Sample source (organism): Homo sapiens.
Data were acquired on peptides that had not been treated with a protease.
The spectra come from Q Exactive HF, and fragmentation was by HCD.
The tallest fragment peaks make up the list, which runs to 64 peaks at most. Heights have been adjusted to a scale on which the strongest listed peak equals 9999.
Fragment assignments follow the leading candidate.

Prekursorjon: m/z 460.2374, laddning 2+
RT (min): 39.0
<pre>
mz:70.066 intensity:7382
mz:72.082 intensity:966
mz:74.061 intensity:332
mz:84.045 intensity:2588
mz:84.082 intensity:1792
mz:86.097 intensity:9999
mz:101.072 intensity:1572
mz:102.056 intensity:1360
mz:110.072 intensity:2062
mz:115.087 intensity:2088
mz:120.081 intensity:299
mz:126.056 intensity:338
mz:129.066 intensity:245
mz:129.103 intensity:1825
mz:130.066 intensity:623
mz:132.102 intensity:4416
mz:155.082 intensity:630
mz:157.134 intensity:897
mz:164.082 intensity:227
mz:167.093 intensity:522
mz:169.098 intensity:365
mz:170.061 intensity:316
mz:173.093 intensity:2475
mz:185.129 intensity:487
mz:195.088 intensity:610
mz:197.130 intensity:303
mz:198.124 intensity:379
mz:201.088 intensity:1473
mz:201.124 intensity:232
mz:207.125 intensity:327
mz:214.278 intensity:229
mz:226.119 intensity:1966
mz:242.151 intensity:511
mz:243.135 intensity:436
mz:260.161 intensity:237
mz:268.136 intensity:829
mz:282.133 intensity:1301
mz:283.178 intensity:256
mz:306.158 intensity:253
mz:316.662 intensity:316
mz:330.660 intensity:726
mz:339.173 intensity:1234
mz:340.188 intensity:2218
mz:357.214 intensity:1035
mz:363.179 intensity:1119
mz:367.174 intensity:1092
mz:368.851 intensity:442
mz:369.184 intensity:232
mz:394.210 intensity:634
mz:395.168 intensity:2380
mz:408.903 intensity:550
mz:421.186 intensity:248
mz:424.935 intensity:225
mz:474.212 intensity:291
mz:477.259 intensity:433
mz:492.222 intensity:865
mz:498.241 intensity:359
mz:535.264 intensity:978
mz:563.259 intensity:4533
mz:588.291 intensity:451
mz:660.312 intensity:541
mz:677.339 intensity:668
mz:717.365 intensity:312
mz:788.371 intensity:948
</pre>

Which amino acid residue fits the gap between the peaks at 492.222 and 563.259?
Here the gap is 71.037, a match for alanine (A) with its residue mass of 71.037.

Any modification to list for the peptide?
Nope.

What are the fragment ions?
m/z 86.10: imm(L/I)
m/z 70.07: imm(P)
m/z 563.26: b6
m/z 132.10: y1
m/z 84.05: imm(E-H2O)
m/z 173.09: a2
m/z 395.17: b4
m/z 340.19: y3-NH3
m/z 110.07: imm(H)
m/z 226.12: int PQ
m/z 101.07: imm(Q)
m/z 201.09: b2
m/z 102.06: imm(E)
m/z 282.13: b6²⁺
m/z 363.18: int GHPA
m/z 367.17: a4
m/z 357.21: y3
m/z 535.26: a6
m/z 788.37: b8
m/z 492.22: b5
m/z 330.66: b7²⁺
m/z 394.21: int PAPQ
m/z 195.09: int GH
m/z 660.31: b7
m/z 167.09: int GH-CO
m/z 242.15: y2-H2O
m/z 243.14: y2-NH3
m/z 198.12: int PQ-CO
m/z 169.10: int PA
m/z 474.21: b5-H2O
m/z 306.16: int HPA
m/z 421.19: int EGHP
m/z 260.16: y2

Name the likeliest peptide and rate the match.
AEGHPAPQI
Confidence: 99%

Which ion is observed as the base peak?
The peak at m/z 86.097 is imm(L/I): the immonium ion of leucine or isoleucine.

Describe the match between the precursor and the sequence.
The m/z should be 460.2352 in theory, so the error is +4.7 ppm.

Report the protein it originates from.
Leucine-rich repeats and immunoglobulin-like domains protein 2 (LRIG2, O94898), residues 625 to 633.